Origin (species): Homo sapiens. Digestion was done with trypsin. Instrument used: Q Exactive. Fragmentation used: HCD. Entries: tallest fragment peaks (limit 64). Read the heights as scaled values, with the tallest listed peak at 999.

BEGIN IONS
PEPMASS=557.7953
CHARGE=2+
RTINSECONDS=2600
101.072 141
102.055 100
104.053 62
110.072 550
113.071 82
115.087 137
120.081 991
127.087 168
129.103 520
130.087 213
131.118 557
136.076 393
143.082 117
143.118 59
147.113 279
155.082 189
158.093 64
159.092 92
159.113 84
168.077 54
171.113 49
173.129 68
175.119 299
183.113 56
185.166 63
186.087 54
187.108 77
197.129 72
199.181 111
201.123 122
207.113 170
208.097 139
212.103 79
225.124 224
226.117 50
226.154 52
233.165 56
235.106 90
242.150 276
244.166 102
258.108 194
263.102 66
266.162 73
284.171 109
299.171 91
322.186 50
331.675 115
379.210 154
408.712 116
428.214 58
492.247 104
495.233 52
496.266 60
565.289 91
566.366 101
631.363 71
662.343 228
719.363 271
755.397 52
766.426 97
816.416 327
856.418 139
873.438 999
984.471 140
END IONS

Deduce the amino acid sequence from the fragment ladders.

The precursor m/z of 557.7953 at charge 2+ translates to a neutral mass of 1113.576 Da.

y series, C-terminal residue first, counted from water plus a proton (19.018):
y1 175.119: +156.101 = R
y2 322.186: +147.067 = F
y3 379.210: +57.024 = G
y4 565.289: +186.079 = W
y5 662.343: +97.054 = P
y6 719.363: +57.020 = G
y7 816.416: +97.053 = P
y8 873.438: +57.022 = G
From the final y ion to the whole peptide (MH+): 241.15 = a mass that would fit L/I + Q

b series read N-terminus first; origin at a proton (1.007):
b2 242.150: +241.143 = a mass that would fit L/I + Q
b3 299.171: +57.021 = G

Combined: [241.143]GPGPWGFR. These steps give only the mass of each gap.

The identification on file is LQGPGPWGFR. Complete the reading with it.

The gap of 241.143 is LQ, calculated 241.143.
Peptide mass: 1113.572 Da (calculated).

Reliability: confident, 99%
Peak annotations:
873.438: y(8)
120.081: imm(F)
816.416: y(7)
175.119: y(1)
242.150: b(2)
719.363: y(6)
662.343: y(5)
225.124: b(2)-NH3
155.082: int(GP)
127.087: int(GP-CO)
379.210: y(3)
101.072: imm(Q)
984.471: y(9)-NH3
856.418: y(8)-NH3
408.712: y(7)(2+)
331.675: y(5)(2+)
159.092: imm(W)
565.289: y(4)
299.171: b(3)
212.103: int(GPG)
158.093: y(1)-NH3
186.087: int(QG)
495.233: int(PGPWG)
322.186: y(2)